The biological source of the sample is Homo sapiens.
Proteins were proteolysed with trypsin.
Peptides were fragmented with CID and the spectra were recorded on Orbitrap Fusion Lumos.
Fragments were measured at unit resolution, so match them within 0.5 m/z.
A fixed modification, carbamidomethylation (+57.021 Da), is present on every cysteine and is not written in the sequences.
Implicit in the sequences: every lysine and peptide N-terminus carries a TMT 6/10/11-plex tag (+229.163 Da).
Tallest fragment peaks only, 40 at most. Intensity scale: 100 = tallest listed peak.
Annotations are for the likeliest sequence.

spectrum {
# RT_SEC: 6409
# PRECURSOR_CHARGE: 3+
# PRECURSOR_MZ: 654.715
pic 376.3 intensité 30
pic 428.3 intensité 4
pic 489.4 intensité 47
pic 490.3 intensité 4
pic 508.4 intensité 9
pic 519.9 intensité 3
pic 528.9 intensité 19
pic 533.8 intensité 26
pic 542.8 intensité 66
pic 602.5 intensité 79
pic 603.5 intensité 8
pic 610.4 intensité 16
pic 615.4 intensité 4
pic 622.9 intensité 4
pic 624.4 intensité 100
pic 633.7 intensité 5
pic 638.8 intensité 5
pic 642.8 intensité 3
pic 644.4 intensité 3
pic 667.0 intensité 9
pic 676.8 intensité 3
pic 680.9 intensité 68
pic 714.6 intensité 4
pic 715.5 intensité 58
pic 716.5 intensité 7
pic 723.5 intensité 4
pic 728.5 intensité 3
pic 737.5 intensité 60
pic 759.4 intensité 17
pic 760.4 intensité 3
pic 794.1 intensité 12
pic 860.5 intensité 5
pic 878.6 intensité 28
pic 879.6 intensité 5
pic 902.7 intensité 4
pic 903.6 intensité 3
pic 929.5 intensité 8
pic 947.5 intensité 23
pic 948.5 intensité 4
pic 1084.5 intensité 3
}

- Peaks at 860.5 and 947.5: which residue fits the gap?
  Gap 87.0: serine (S), residue mass 87.0.

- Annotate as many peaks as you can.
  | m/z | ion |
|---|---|
| 376.3 | y1 +K |
| 489.4 | y2 +I |
| 602.5 | y3 +L |
| 715.5 | y4 +I |
| 878.6 | y5 +Y |
| 508.4 | y6^2 +H |
| 428.3 | b2 +VV |
| 644.4 | b4 +SE |
| 759.4 | b5 +D |
| 860.5 | b6 +T |
| 947.5 | b7 +S |
| 1084.5 | b8 +H |
| 542.8 | b8^2 |
| 624.4 | b9^2 +Y |
| 680.9 | b10^2 +I |
| 737.5 | b11^2 +L |
| 794.1 | b12^2 +I |
| 929.5 | b7-18 |
| 533.8 | b8-18^2 |
| 615.4 | b9-18^2 |
| 728.5 | b11-18^2 |
| 490.3 | y2 isotope |
| 603.5 | y3 isotope |
| 716.5 | y4 isotope |
| 760.4 | b5 isotope |
| 879.6 | y5 isotope |
| 948.5 | b7 isotope |

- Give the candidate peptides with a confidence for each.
  VVSEDTSHYILIK
Estimated probability: 0.99

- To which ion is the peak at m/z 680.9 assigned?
  The peak at m/z 680.9 is the ion b10^2, which here means the first 10 residues (VVSEDTSHYI), charge 2+.

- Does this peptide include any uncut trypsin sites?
  No.

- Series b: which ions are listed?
  b2, b4, b5, b6, b7, b8, b9, b10, b11 and b12.